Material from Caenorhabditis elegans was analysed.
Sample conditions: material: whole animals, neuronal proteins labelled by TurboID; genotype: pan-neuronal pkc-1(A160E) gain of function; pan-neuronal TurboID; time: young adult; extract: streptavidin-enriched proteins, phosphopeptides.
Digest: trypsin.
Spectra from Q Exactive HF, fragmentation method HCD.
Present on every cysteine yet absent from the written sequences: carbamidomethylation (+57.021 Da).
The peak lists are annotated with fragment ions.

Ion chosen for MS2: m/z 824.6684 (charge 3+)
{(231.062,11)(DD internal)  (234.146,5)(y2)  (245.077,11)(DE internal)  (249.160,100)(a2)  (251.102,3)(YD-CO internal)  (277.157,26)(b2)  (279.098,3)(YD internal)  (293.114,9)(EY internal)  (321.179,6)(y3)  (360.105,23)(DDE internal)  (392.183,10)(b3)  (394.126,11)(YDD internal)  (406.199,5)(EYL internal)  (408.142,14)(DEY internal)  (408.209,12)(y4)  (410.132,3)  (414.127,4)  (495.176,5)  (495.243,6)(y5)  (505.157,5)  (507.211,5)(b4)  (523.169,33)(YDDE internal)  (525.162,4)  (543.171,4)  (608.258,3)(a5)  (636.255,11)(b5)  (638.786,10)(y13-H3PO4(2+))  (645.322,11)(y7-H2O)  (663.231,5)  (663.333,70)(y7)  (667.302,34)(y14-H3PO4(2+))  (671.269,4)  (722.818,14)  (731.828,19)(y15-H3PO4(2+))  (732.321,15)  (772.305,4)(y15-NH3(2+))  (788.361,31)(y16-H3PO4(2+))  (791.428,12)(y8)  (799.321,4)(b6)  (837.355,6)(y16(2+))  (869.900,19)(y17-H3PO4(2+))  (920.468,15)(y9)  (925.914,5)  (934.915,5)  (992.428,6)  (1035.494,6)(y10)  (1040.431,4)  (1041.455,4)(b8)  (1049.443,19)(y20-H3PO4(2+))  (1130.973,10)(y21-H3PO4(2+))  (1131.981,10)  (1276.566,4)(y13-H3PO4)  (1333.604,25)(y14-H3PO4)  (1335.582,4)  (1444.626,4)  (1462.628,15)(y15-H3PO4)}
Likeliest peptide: IYDDEYLEGGS(ph)DDEKPASSSSK
Assignment confidence: 99%
Modifications: phosphorylation on S11
Monoisotopic mass: 2470.9901 Da
Matched intensity: 86%
Protein match: RNA helicase (C46F11.4, Q93382)
Precursor neutral mass: 2470.983 Da
Residues the ladder does not order: I1-Y2, L7-E8, G9-D12, P16-A17, S21-K22